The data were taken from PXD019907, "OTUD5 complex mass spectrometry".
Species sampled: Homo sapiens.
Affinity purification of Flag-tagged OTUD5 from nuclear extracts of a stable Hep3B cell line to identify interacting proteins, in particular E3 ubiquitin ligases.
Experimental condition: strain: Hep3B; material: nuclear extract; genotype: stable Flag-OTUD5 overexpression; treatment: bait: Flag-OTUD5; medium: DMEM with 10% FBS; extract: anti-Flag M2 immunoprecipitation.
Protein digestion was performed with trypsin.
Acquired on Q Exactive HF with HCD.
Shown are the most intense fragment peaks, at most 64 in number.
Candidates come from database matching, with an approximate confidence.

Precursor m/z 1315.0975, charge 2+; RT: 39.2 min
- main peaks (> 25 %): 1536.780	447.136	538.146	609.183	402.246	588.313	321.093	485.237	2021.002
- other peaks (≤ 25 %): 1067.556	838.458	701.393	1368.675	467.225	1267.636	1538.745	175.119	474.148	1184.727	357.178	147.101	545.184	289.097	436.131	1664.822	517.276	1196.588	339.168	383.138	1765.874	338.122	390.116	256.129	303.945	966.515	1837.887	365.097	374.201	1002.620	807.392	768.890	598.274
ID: [Acetyl]-MM[Oxidation]C[Carbamidomethyl]GAPSATQPATAETQHIADQVR
Confidence: weak, 60%
Other contenders: [Acetyl]-M[Oxidation]MC[Carbamidomethyl]GAPSATQPATAETQHIADQVR - very weak, 35%
The site of the modification is ambiguous.
Protein match: Cystatin-B (CSTB, P04080) | Residues: 1-24 | Species: Homo sapiens | Precursor neutral mass: 2628.180 Da
Assigned peaks under the best match:
mz,ion
175.12,y1
256.13,int(APS)
289.10,int(C[Carbamidomethyl]GA)
321.09,b2
357.18,int(PSAT)
365.10,int(M[Oxidation]C[Carbamidomethyl]G)
402.25,y3
436.13,int(M[Oxidation]C[Carbamidomethyl]GA)
474.15,b4-CH4SO
485.24,int(PSATQ)
517.28,y4
538.15,b4
545.18,b5-CH4SO
588.31,y5
609.18,b5
701.39,y6
768.89,y14²⁺
838.46,y7
966.52,y8
1067.56,y9
1196.59,y10
1267.64,y11
1368.68,y12
1536.78,y14
1664.82,y15
1765.87,y16
2021.00,y19